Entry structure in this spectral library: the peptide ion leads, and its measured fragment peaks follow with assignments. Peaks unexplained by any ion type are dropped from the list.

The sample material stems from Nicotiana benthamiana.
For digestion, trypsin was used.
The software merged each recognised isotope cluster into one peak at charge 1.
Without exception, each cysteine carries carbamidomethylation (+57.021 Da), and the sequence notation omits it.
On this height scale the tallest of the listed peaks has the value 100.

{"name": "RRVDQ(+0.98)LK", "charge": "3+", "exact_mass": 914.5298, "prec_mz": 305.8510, "peakList": [[101.108, 1, "imm K"], [112.087, 1, "imm R-NH3"], [129.102, 78, "y1-H2O"], [130.086, 57, "y1-NH3"], [147.113, 35, "y1"], [157.109, 4, "b2^2"], [206.643, 2, "b3^2"], [242.186, 2, "y2-H2O"], [245.077, 1, "internal DQ(+0.98)"], [255.643, 4, "b4-NH3^2"], [260.197, 17, "y2"], [296.183, 2, "b2-NH3"], [313.210, 1, "b2"], [320.165, 1, "b5-NH3^2"], [389.240, 2, "y3"], [395.251, 5, "b3-NH3"], [504.267, 2, "y4"], [510.279, 9, "b4-NH3"], [527.305, 100, "b4"], [628.353, 28, "a5"], [639.321, 10, "b5-NH3"], [656.348, 84, "b5"], [741.434, 14, "a6"], [769.431, 13, "b6"], [915.538, 8, "parent"]]}
Assignment confidence: firm, 99%

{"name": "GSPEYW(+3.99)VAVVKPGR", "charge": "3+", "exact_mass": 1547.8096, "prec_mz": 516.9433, "peakList": [[102.055, 6, "imm E"], [117.066, 22, "a2"], [136.076, 23, "imm Y"], [145.061, 15, "b2"], [175.119, 21, "y1"], [329.193, 63, "y3"], [390.166, 13, "internal PEY"], [453.212, 9, "internal YW(+3.99)V"], [457.288, 35, "y4"], [483.188, 9, "internal EYW(+3.99)"], [556.357, 71, "y5"], [580.241, 32, "internal PEYW(+3.99)"], [655.425, 43, "y6"], [679.309, 10, "internal PEYW(+3.99)V"], [726.462, 100, "y7"], [750.346, 21, "internal PEYW(+3.99)VA"], [825.530, 43, "y8"], [1015.604, 15, "y9"], [1178.668, 32, "y10"], [1307.710, 18, "y11"], [1404.764, 20, "y12"]]}
Assignment confidence: good, 90%

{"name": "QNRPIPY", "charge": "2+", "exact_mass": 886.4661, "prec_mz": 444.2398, "peakList": [[101.071, 3, "a1"], [136.076, 1, "imm Y"], [182.081, 2, "y1"], [254.161, 1, "internal RP"], [279.134, 100, "y2"], [381.200, 1, "b3-H2O"], [382.183, 7, "b3-NH3"], [399.210, 6, "b3"], [479.236, 2, "b4-NH3"], [496.262, 3, "b4"], [581.352, 48, "a5"], [591.336, 7, "b5-H2O"], [592.320, 33, "b5-NH3"], [609.347, 54, "b5"], [645.372, 2, "y5"], [759.416, 3, "y6"]]}
Assignment confidence: firm, 99%